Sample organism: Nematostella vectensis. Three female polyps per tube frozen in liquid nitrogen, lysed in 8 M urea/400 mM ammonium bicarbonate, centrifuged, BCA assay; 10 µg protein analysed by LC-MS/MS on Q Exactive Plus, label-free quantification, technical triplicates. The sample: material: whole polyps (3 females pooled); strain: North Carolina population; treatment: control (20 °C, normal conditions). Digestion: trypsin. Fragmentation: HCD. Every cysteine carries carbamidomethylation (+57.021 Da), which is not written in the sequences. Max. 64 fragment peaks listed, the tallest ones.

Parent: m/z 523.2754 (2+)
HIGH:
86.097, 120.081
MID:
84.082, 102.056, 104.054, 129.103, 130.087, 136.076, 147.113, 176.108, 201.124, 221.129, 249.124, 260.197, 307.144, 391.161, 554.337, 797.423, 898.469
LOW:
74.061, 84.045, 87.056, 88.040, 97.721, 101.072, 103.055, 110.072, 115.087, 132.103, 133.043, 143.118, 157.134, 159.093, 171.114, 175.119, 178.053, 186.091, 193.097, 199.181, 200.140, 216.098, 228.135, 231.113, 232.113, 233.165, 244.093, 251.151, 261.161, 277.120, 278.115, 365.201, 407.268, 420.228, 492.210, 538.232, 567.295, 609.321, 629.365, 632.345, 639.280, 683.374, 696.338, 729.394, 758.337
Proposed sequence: FTNEFFIK (prob. 99%)
Chemical formula: C52H72N10O13
Theoretical neutral mass: 1044.5280 Da
Precursor mass error: +7.8 ppm
Cleavages seen: 7 of 7
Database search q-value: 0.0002
From protein: Palmitoyl-protein thioesterase 1 (NEMVEDRAFT_v1g187212, A7S9F2)
Protein positions: 252-259
Observed mass: 1044.536 Da
Stretches of unproven order: none
Assigned peaks: Imm-F at 120.081, Imm-L/I at 86.097, a2+ at 221.129, y6+ at 797.423, y1+ at 147.113, y1-H2O+ at 129.103, y7+ at 898.469, Imm-K-NH3 at 84.082, b2+ at 249.124, int(NEF) at 391.161, y4+ at 554.337, y1-NH3+ at 130.087, y2+ at 260.197, Imm-E at 102.056, Imm-E-H2O at 84.045, y3+ at 407.268, int(NE) at 244.093, b2-H2O+ at 231.113, int(FI-CO) at 233.165, Imm-T at 74.061, int(EF) at 277.120, Imm-N at 87.056, int(NEFF) at 538.232, int(FI) at 261.161, y5+ at 683.374, int(TN) at 216.098, b4+ at 492.210, b5+ at 639.280
Probable second peptide in the scan: DIERDEIEFICK (3+, m/z 522.92): y2+ at 307.144, y3+ at 420.228, y4+ at 567.295, y5+ at 696.338, b6+ at 758.337